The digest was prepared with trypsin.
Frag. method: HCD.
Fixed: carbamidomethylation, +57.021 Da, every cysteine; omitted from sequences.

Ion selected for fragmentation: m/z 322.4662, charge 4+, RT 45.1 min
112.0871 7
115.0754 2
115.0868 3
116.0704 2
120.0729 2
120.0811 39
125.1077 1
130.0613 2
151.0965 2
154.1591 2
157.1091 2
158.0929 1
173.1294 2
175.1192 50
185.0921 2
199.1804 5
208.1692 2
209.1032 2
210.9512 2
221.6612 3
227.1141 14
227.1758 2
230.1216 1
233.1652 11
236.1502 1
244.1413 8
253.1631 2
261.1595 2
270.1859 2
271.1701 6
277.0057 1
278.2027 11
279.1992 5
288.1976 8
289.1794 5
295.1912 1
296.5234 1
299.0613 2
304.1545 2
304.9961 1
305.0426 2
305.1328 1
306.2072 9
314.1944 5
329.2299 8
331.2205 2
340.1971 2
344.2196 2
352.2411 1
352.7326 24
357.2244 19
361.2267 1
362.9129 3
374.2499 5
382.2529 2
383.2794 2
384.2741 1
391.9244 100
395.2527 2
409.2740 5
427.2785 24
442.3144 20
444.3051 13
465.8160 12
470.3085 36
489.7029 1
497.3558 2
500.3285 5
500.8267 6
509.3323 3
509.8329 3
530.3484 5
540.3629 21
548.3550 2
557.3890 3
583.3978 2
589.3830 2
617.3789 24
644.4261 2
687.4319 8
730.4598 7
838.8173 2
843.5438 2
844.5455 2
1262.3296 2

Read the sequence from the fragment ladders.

For precursor m/z 322.4662 and charge 4+: neutral mass 1285.836 Da.

y series, C-terminal residue first, counted from water plus a proton (19.018):
y1 175.1192: +156.1014 = R
y2 331.2205: +156.1013 = R
y3 444.3051: +113.0846 = L/I
y4 557.3890: +113.0839 = L/I
MH+ exceeds the last y ion by 729.45, corresponding to an open gap

Reading the b ions from the N-terminus, with a proton (1.007) as the start:
b? 357.2244: +356.2171 = an open gap
b? 470.3085: +113.0841 = L/I
b? 583.3978: +113.0893 = L/I
b? 730.4598: +147.0620 = F
b? 843.5438: +113.0840 = L/I
Subtract the last b ion from the whole peptide (MH+, less water): 425.29 = an open gap

These steps get as far as (356.2171 Da)LLFLLRR, leaving the gaps open. Each L may be isoleucine.

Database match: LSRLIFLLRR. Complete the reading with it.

The gap of 356.2171 is LSR, calculated 356.217.
Calculated mass 1285.835 Da; observed 1285.836 Da.

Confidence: very high
Matched peaks: y1 = 175.12; y2 = 331.22; y3 = 444.31; y4 = 557.39; y4^2 = 279.20; y5^2 = 352.73; y6^2 = 409.27; y7^2 = 465.82; y8^3 = 362.91; y9^3 = 391.92; b3 = 357.22; b4 = 470.31; b5 = 583.40; b6 = 730.46; b7 = 843.54; y1-H2O = 157.11; y1-NH3 = 158.09; y2-NH3 = 314.19; y3-NH3 = 427.28; y4-NH3 = 540.36; y5-NH3 = 687.43; y5-NH3^2 = 344.22; b3-NH3 = 340.20; b9-NH3^2 = 548.36; a2 = 173.13; a3 = 329.23; a4 = 442.31; int(LI-CO) = 199.18; int(LI) = 227.18; int(IF-CO) = 233.17; int(SR) = 244.14; int(IF) = 261.16; int(RLI) = 383.28; int(RLIF) = 530.35; Imm-R-NH3 = 112.09; Imm-F = 120.08